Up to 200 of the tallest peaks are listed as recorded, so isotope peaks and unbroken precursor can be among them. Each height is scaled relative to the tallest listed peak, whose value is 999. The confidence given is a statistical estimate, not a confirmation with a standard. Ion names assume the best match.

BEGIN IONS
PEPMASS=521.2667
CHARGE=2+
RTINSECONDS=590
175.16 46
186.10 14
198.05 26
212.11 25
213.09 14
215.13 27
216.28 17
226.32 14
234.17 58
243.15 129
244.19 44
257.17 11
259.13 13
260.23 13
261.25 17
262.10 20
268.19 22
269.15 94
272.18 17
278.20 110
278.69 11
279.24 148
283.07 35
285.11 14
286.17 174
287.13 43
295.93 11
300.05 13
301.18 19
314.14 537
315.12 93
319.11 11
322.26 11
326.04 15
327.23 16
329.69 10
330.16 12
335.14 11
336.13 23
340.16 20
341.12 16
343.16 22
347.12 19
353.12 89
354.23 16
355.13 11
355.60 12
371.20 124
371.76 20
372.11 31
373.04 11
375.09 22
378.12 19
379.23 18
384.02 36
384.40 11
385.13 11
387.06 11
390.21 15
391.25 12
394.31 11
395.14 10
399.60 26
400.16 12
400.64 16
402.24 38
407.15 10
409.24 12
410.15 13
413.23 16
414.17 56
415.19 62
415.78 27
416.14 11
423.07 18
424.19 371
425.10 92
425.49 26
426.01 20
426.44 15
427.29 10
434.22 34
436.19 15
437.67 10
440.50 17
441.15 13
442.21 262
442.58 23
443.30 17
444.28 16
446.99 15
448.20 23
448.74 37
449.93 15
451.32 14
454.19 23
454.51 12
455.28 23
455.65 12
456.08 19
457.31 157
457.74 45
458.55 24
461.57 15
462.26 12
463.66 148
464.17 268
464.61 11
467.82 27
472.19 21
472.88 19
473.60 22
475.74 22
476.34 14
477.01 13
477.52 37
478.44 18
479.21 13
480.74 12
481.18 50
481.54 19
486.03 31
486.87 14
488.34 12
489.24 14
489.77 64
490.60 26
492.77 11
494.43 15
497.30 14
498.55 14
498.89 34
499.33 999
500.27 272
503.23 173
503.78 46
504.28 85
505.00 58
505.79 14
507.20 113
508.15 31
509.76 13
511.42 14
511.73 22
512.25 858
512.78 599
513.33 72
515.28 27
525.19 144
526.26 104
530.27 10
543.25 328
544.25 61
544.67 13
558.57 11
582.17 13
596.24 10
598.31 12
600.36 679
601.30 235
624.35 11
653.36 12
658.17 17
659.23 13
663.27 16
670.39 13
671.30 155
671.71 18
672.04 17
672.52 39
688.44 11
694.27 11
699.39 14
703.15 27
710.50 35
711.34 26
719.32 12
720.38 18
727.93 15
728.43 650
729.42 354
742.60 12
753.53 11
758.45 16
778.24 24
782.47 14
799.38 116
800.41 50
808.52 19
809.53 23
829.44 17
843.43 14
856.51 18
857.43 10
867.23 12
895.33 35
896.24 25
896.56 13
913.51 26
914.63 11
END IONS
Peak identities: 234.17 y2 | 402.24 y4 | 499.33 y5 | 600.36 y6 | 671.30 y7 | 728.43 y8 | 799.38 y9 | 913.51 y11 | 457.31 y11 2+ | 243.15 b4 | 314.14 b5 | 371.20 b6 | 442.21 b7 | 543.25 b8 | 353.12 b6-H2O | 424.19 b7-H2O | 525.19 b8-H2O | 215.13 a4 | 286.17 a5 | 515.28 a8 | 512.25 parent-H2O 2+ | 354.23 b6-H2O iso1 | 425.10 b7-H2O iso1 | 500.27 y5 iso1 | 544.25 b8 iso1 | 601.30 y6 iso1 | 729.42 y8 iso1 | 800.41 y9 iso1 | 914.63 y11 iso1
Peptide: GAGGAGATPPASK
Certainty: 99%
Modified residues: none; Formula: C43H72N14O16; Theoretical neutral mass: 1040.5251 Da; From protein: Calmodulin (AB1Y20_001329, A0AB34KD48); Location: 1674-1686; Species: Prymnesium parvum; Order not shown by the fragments: G1-A2, P10-A11, S12-K13

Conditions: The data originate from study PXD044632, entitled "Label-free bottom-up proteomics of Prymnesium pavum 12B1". This one is from Prymnesium parvum. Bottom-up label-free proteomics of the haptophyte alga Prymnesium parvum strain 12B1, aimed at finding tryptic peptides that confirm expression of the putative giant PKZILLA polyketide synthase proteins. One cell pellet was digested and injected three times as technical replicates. The sample: strain: 12B1; material: lyophilized cell pellet; extract: tryptic peptides (urea/SDS lysate). Cleaved with trypsin. Instrument used: Orbitrap Fusion. Fragmentation used: CID. The fragment scans are low resolution (about ±0.5 m/z).